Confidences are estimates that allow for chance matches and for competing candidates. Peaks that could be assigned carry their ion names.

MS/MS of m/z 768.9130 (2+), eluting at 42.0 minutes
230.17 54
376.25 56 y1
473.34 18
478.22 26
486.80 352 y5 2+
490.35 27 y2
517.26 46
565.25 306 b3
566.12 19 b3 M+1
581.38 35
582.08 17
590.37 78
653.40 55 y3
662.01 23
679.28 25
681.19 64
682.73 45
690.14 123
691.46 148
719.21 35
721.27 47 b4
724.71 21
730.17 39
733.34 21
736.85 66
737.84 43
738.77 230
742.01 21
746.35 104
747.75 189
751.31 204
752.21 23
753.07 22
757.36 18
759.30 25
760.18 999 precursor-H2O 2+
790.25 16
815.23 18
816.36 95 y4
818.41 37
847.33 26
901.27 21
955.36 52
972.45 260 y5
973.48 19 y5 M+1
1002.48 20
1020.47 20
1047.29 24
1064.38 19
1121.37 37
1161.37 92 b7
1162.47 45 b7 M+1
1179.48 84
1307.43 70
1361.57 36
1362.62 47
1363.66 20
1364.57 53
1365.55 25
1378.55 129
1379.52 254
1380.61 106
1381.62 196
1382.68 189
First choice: (tmt)-GYDRYYNK(tmt)
Certainty: 99%
Modifications: a TMT 6/10/11-plex tag on the N-terminus and a TMT 6/10/11-plex tag on K8; Precursor mass error: -1.5 ppm; Explained intensity: 42%; Protein match: ATP synthase F(0) complex subunit f, mitochondrial (Atp5mf, P56135); Residues: 41-48; Observed mass: 1535.811 Da

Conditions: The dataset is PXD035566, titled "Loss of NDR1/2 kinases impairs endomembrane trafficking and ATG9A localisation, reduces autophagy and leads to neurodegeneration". The biological material was derived from Mus musculus. Conditions of this sample: strain: C57BL/6J background; material: hippocampus; time: postnatal day 20; extract: total proteome (phospho-enrichment flow-through), high-pH reversed-phase fraction; tmt mix: 5 control and 5 Ndr1/2 double knockout hippocampi; fraction: high-pH fraction 4. Proteolysis: trypsin. MS2 spectra: CID, acquired on Orbitrap Eclipse. Fragment masses are of low resolution, good to about 0.5 m/z.